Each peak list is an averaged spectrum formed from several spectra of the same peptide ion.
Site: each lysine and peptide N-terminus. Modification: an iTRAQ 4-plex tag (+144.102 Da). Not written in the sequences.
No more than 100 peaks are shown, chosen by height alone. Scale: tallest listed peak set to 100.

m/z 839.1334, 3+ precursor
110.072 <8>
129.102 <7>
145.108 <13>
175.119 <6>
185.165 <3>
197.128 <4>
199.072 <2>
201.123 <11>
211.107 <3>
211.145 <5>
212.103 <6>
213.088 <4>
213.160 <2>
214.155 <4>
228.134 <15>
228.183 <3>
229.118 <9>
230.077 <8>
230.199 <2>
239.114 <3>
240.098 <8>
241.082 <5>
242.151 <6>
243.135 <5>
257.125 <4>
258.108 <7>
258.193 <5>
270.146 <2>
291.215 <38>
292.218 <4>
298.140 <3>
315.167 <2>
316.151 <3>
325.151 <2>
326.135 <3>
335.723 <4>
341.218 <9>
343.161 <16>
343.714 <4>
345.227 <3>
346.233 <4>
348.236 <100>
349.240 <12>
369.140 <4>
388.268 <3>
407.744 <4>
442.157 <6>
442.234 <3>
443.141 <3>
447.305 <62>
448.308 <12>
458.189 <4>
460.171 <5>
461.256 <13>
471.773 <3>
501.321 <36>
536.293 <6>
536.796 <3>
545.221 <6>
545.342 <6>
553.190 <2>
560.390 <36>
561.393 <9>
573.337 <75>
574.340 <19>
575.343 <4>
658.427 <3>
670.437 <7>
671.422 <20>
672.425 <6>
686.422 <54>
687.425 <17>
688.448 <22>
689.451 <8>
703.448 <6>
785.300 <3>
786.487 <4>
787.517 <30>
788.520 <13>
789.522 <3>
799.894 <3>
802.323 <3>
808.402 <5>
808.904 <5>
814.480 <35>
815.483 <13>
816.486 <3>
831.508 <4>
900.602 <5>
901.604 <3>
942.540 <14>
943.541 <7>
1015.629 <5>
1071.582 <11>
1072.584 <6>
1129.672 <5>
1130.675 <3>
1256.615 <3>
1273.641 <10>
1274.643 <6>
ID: ISDILQQESDLNDIVQLVGK (almost certain, 99%)
Bonds covered: 17 of 19
Protein: V-type proton ATPase catalytic subunit A (vapA, Q76NM6)
Protein's organism: Plasmodium falciparum
Residues whose order the peaks leave open: D3-I4, S9-D10
Annotation:
y2: 348.236
b4: 573.337
y3: 447.305
b5: 686.422
y1: 291.215
y4: 560.390
b6: 814.480
y6: 787.517
y5: 688.448
y5-NH3: 671.422
b4 isotope: 574.340
b5 isotope: 687.425
int DLN: 343.161
int LN: 228.134
b7: 942.540
y6 isotope: 788.520
cleaved tag: 145.108
b6 isotope: 815.483
y2 isotope: 349.240
y3 isotope: 448.308
int DI-CO: 201.123
b8: 1071.582
b10: 1273.641
int IVQ: 341.218
y4 isotope: 561.393
int DI: 229.118
int ND: 230.077
int QE-H2O: 240.098
y5 isotope: 689.451
int QE: 258.108
b7 isotope: 943.541
b10 isotope: 1274.643
b8 isotope: 1072.584
int LQ: 242.151
y5-NH3 isotope: 672.425
a4: 545.342
y9: 1129.672
y8: 1015.629
y7: 900.602
b1: 258.193
int QESD: 460.171
int LQ-CO: 214.155
y1 isotope: 292.218
b4 2nd isotope: 575.343
int QQ: 257.125
a6: 786.487
int DLND: 458.189
a5: 658.427
y9 isotope: 1130.675
y6 2nd isotope: 789.522
b6 2nd isotope: 816.486
int SDI-H2O: 298.140
y7 isotope: 901.604
int SDI: 316.151
b10-NH3: 1256.615
int IV-CO: 185.165
int NDIV: 442.234
b2: 345.227
int IV: 213.160
a1: 230.199

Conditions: The specimen is from Plasmodium falciparum. For these spectra the fragmentation method was HCD.